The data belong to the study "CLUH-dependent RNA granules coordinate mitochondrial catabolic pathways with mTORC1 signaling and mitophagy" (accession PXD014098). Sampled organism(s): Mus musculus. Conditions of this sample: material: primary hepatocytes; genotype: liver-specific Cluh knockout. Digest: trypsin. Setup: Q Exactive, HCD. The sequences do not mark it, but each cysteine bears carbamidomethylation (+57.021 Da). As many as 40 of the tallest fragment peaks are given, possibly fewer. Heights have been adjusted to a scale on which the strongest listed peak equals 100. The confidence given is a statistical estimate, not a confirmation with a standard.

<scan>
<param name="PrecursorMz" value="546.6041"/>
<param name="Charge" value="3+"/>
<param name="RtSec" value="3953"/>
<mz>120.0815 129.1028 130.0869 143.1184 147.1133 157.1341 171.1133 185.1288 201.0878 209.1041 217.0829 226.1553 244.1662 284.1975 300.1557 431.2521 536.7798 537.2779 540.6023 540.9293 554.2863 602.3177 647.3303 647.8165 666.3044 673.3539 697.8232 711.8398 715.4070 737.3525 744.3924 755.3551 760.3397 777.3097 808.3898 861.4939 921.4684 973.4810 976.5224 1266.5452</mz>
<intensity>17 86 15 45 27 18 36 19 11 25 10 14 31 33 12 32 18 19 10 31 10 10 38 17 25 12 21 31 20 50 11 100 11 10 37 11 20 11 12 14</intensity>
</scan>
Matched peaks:
147.1133  y1
244.1662  y2
861.4939  y7
431.2521  y7 2+
976.5224  y8
554.2863  y9 2+
711.8398  y12 2+
755.3551  y13 2+
777.3097  b7
697.8232  b12 2+
129.1028  y1-H2O
130.0869  y1-NH3
226.1553  y2-H2O
540.6023  parent-H2O 3+
540.9293  parent-NH3 3+
217.0829  internal SE
120.0815  immonium F
Suggested sequence: KSEGEMDFLRSNPK - 0.99
Formula: C69H112N20O24S
Bond coverage: 7 of 13
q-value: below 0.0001
From protein: Eukaryotic translation initiation factor 3 subunit L (Eif3l, Q8QZY1)
Species: Mus musculus
Neutral mass: 1636.790 Da
Order taken from the database: E3-E5, F8-N12